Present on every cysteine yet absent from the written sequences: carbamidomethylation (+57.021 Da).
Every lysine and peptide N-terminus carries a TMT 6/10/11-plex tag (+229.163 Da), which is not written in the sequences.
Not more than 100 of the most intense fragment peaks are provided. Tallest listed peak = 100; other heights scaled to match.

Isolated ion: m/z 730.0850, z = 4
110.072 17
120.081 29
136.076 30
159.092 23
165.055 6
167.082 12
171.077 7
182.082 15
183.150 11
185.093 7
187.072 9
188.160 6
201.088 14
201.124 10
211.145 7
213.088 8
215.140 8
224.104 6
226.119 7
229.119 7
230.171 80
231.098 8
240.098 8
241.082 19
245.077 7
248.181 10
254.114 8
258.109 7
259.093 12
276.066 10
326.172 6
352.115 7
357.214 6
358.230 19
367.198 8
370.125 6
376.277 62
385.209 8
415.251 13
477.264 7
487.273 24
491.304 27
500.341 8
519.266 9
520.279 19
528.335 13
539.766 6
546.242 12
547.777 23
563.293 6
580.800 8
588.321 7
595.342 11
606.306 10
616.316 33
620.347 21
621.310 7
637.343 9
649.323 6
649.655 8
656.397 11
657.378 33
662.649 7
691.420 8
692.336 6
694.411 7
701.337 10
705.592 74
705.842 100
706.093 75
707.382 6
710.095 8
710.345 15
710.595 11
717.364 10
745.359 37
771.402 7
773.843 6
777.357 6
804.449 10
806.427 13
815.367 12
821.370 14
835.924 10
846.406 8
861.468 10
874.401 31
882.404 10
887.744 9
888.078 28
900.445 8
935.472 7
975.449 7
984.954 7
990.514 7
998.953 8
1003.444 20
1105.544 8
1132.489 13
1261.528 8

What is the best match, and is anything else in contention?
QEEEEEEEERLS(+79.97)REWEDK (99%)

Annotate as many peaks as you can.
376.277: y1, 491.304: y2, 620.347: y3, 806.427: y4, 935.472: y5, 358.230: b1, 487.273: b2, 616.316: b3, 745.359: b4, 874.401: b5, 1003.444: b6, 1132.489: b7, 1261.528: b8, 773.843: b10(2+), 580.800: y7-H3PO4(2+), 637.343: y8-H3PO4(2+), 821.370: b11-H2O(2+), 588.321: a3, 717.364: a4, 846.406: a5, 975.449: a6, 705.592: precursor-H3PO4(4+), 159.092: Imm-W, 230.171: whole tag, 705.842: precursor-H3PO4(4+) 13C, 706.093: precursor-H3PO4(4+) 13C2

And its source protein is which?
Chromogranin-A (Chga, P26339), residues 339 to 356.

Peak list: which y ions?
y1, y2, y3, y4 and y5.